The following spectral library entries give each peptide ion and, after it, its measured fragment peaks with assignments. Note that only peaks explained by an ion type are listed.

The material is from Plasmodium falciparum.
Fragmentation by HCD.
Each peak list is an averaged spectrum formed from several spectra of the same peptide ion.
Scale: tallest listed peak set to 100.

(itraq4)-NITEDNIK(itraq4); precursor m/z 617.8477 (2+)
(145.109, 43) (cleaved tag)
(231.098, 2) (int. TE)
(231.158, 12) (a1)
(259.153, 80) (b1)
(274.189, 1) (y1-NH3)
(291.216, 100) (y1)
(344.242, 13) (a2)
(372.237, 24) (b2)
(386.289, 1) (y2-H2O)
(404.300, 28) (y2)
(445.291, 2) (a3)
(455.275, 14) (b3-H2O)
(460.169, 4) (int. TEDN)
(473.286, 8) (b3)
(500.333, 1) (y3-H2O)
(501.317, 7) (y3-NH3)
(518.343, 60) (y3)
(574.332, 2) (a4)
(584.318, 4) (b4-H2O)
(602.330, 11) (b4)
(608.845, 14) (prec-H2O(2+))
(609.338, 20) (prec-NH3(2+))
(633.370, 26) (y4)
(699.345, 1) (b5-H2O)
(744.404, 5) (y5-H2O)
(745.398, 2) (y5-H2O iso1)
(762.414, 21) (y5)
(803.401, 2) (a6)
(814.368, 2) (b6-NH3)
(831.399, 17) (b6)
(845.451, 4) (y6-H2O)
(846.441, 4) (y6-NH3)
(863.462, 44) (y6)
(944.483, 6) (b7)
(958.535, 2) (y7-H2O)
(959.515, 3) (y7-NH3)
(976.546, 19) (y7)
ID confidence: high, 99%

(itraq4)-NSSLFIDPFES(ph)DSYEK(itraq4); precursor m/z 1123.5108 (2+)
(102.055, 6) (E immonium)
(136.076, 48) (Y immonium)
(145.109, 16) (cleaved tag)
(201.124, 6) (int. SL)
(259.154, 21) (b1)
(291.216, 56) (y1)
(346.185, 7) (b2)
(402.247, 7) (y2-H2O)
(415.208, 30) (b3-H2O)
(420.259, 18) (y2)
(433.219, 32) (b3)
(518.307, 25) (a4)
(528.293, 35) (b4-H2O)
(546.303, 61) (b4)
(583.324, 9) (y3)
(665.376, 15) (a5)
(670.356, 43) (y4)
(693.372, 68) (b5)
(921.484, 42) (b7)
(983.443, 16) (y7-H3PO4)
(1227.569, 100) (y9-H3PO4)
(1342.588, 14) (y10-H3PO4)
ID confidence: high, 98%

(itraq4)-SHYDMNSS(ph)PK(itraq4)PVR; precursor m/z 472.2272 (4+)
(104.053, 7) (M immonium)
(110.072, 16) (H immonium)
(136.076, 100) (Y immonium)
(145.108, 8) (cleaved tag)
(158.093, 4) (y1-NH3)
(169.134, 6) (int. PV-CO)
(175.120, 32) (y1)
(185.105, 8) (b2(2+))
(186.125, 2) (y3(2+))
(197.129, 5) (int. PV)
(219.081, 9) (int. DM-CO)
(232.141, 5) (b1)
(246.092, 3) (int. MN)
(247.076, 3) (int. DM)
(251.104, 3) (int. YD-CO)
(257.162, 3) (y2-NH3)
(266.636, 4) (b3(2+))
(274.189, 2) (y2)
(279.099, 6) (int. YD)
(322.224, 5) (y4(2+))
(324.150, 86) (b4(2+))
(341.206, 8) (a2)
(351.191, 10) (b2-H2O)
(354.215, 10) (y3-NH3)
(362.236, 2) (y5-NH3(2+))
(369.202, 31) (b2)
(370.750, 73) (y5(2+))
(371.245, 34) (y3)
(389.671, 3) (b5(2+))
(405.261, 15) (y6-H3PO4(2+))
(416.157, 3) (int. HYD)
(446.693, 3) (b6(2+))
(448.776, 3) (y7-H3PO4(2+))
(504.271, 3) (a3)
(532.266, 4) (b3)
(566.381, 2) (int. PK(itraq4)PV)
(571.320, 2) (y9-H3PO4(2+))
(643.440, 2) (y4)
(647.294, 29) (b4)
(740.494, 9) (y5)
(778.335, 2) (b5)
ID confidence: fairly high, 95%

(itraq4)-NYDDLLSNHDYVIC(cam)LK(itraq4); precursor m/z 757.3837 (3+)
(110.072, 78) (H immonium)
(136.076, 42) (Y immonium)
(145.109, 36) (cleaved tag)
(259.153, 13) (b1)
(291.216, 100) (y1)
(404.301, 28) (y2)
(537.242, 14) (b3)
(564.333, 34) (y3)
(652.273, 38) (b4)
(657.794, 11) (b10-NH3(2+))
(666.306, 30) (b10(2+))
(677.418, 32) (y4)
(747.839, 9) (b11(2+))
(765.356, 26) (b5)
(776.489, 13) (y5)
(878.441, 11) (b6)
(939.552, 14) (y6)
(1054.578, 10) (y7)
ID confidence: high, 99%

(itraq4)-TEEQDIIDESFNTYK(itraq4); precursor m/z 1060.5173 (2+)
(136.076, 15) (Y immonium)
(145.109, 24) (cleaved tag)
(199.181, 11) (int. II-CO)
(201.124, 4) (int. DI-CO)
(216.098, 4) (int. NT)
(217.082, 4) (int. ES)
(218.161, 13) (a1)
(227.176, 18) (int. II)
(229.119, 4) (int. DI)
(244.093, 4) (int. QD)
(246.157, 14) (b1)
(291.215, 66) (y1)
(347.206, 5) (a2)
(358.162, 3) (int. IDE)
(375.201, 18) (b2)
(454.280, 30) (y2)
(455.277, 16) (y2 iso1)
(476.250, 8) (a3)
(504.245, 29) (b3)
(555.328, 19) (y3)
(604.308, 6) (a4)
(632.304, 23) (b4)
(652.346, 4) (y4-NH3)
(669.371, 16) (y4)
(687.358, 12) (y10(2+))
(729.316, 9) (b5-H2O)
(730.309, 5) (b5-NH3)
(747.330, 100) (b5)
(799.409, 3) (y5-NH3)
(816.443, 8) (y5)
(832.416, 5) (a6)
(843.391, 3) (b6-NH3)
(860.415, 30) (b6)
(903.471, 15) (y6)
(955.488, 5) (b7-H2O)
(973.502, 10) (b7)
(1014.504, 5) (y7-H2O)
(1032.515, 15) (y7)
(1051.519, 4) (prec-H2O(2+))
(1088.524, 10) (b8)
(1130.517, 3) (y8-NH3)
(1147.542, 20) (y8)
(1217.574, 5) (b9)
(1260.628, 14) (y9)
(1373.713, 7) (y10)
(1488.735, 3) (y11)
ID confidence: high, 99%